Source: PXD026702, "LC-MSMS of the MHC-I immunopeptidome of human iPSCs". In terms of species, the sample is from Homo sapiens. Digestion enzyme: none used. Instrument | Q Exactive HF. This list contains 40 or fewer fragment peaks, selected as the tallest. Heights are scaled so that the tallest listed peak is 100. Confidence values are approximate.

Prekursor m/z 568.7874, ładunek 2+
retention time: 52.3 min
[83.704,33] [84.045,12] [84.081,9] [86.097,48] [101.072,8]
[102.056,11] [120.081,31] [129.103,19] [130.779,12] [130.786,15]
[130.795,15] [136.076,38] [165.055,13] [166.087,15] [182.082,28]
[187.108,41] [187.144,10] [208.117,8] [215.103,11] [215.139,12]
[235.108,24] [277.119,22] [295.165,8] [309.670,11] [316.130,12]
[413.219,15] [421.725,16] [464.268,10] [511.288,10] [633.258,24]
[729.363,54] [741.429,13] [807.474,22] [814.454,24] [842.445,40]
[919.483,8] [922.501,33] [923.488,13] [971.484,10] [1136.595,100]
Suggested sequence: TQRSQQLEF
Match confidence: fairly confident, 90%
Modified residues: none
Elemental formula: C48H77N15O17
Calculated mass: 1135.5622 Da
Precursor mass error: -1.7 ppm
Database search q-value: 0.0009
From protein: Nesprin-2 (SYNE2, Q8WXH0)
Residues: 2823-2831
Protein's organism: Homo sapiens
Order taken from the database: T1-Q6
Marked peaks: {"166.087": "y1+", "729.363": "b6+", "842.445": "b7+", "421.725": "b7++", "971.484": "b8+", "277.119": "y2-H2O+", "413.219": "b7-NH3++", "814.454": "a7+", "84.045": "Imm-E-H2O", "86.097": "Imm-L/I", "101.072": "Imm-Q", "102.056": "Imm-E", "120.081": "Imm-F"}